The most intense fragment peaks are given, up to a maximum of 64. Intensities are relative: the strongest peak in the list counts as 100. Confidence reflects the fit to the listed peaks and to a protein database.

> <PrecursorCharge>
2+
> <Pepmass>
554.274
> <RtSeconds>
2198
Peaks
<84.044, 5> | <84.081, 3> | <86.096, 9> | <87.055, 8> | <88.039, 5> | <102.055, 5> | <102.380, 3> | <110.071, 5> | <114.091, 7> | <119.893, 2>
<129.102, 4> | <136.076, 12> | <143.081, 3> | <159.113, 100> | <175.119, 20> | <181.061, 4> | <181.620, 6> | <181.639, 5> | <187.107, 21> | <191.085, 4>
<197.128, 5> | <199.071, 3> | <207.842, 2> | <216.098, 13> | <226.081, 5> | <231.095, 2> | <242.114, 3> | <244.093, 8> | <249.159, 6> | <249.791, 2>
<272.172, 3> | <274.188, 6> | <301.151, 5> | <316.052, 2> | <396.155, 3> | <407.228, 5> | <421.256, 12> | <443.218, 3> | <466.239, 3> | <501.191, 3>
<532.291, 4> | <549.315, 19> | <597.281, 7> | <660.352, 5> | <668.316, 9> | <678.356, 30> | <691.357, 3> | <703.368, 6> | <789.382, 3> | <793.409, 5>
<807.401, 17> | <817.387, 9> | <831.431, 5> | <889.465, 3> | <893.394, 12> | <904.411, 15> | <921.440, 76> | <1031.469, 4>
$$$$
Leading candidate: SVNEEQFVR, 99%
Calculated monoisotopic mass: 1106.5356 Da; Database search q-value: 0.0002; Neutral mass: 1106.533 Da; Residues whose order the peaks leave open: S1-V2
Labelled peaks: 175.119 y1, 274.188 y2, 421.256 y3, 549.315 y4, 678.356 y5, 807.401 y6, 921.440 y7, 187.107 b2, 301.151 b3, 532.291 y4-NH3, 660.352 y5-H2O, 789.382 y6-H2O, 904.411 y7-NH3, 159.113 a2, 216.098 internal NE-CO, 226.081 internal NE-H2O, 244.093 internal NE, 501.191 internal NEEQ, 84.044 Imm-E-H2O, 87.055 Imm-N, 102.055 Imm-E

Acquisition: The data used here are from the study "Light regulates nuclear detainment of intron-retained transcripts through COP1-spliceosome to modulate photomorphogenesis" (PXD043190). The material is from Arabidopsis thaliana. Sample details: genotype: DCS3 overexpression (HA tag); treatment: immunoprecipitation bait DCS3 (HA tag). Proteolysis: trypsin. Measured on Orbitrap Fusion (HCD).